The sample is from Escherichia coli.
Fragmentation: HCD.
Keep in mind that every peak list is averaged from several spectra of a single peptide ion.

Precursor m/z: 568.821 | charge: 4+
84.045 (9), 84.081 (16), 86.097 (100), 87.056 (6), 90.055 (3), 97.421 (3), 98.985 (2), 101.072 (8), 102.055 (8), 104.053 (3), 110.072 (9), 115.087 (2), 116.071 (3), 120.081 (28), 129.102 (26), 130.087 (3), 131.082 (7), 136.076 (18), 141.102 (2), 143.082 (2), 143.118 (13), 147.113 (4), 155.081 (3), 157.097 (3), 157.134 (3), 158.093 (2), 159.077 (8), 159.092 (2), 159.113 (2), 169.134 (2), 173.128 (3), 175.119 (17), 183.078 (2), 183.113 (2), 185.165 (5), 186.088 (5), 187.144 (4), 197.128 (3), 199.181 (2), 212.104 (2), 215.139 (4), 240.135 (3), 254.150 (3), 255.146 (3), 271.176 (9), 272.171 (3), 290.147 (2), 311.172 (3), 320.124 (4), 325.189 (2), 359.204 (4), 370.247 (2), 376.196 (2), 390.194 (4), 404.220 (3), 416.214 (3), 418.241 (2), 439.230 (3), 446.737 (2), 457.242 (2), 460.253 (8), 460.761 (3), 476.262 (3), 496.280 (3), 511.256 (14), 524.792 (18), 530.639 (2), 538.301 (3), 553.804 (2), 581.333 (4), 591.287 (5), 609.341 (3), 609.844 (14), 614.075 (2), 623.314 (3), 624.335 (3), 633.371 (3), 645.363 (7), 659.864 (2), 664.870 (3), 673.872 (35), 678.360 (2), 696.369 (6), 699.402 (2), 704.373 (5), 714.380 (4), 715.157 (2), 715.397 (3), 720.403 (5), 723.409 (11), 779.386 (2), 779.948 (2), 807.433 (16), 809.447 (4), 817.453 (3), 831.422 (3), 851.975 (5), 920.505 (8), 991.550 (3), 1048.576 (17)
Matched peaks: {"y1": 175.119, "y2": 290.147, "y3": 418.241, "y5": 633.371, "y6": 720.403, "y7": 807.433, "y7^2": 404.220, "y8^2": 460.761, "y9": 991.550, "y9^2": 496.280, "y10": 1048.576, "y10^2": 524.792, "y11^2": 581.333, "y12^2": 609.844, "y13^2": 645.363, "y14^2": 673.872, "y15^2": 723.409, "y16^2": 779.948, "y18^2": 851.975, "b2": 159.077, "b6": 457.242, "b9": 714.380, "y1-NH3": 158.093, "y14-H2O^2": 664.870, "b3-H2O": 254.150, "b4-H2O": 311.172, "b6-H2O": 439.230, "b8-H2O": 609.341, "b9-H2O": 696.369, "b10-H2O": 809.447, "a2": 131.082, "VG-CO internal": 129.102, "VG internal": 157.097, "GAG internal": 186.088, "SSSK internal": 390.194, "imm(K-NH3)": 84.081, "imm(L/I)": 86.097}
Rank 1: SAIGAGLGSLVGAGIGALSSSKKDR
Posterior probability: 99%
Other contenders: nothing close
Share of listed intensity explained: 57%
Bonds covered: 18 of 24
From protein: Probable lipoprotein YiaD (yiaD, P37665)
Taxon: Escherichia coli
Order not shown by the fragments: S1-A2, I3-G6, G8-S9, S21-K22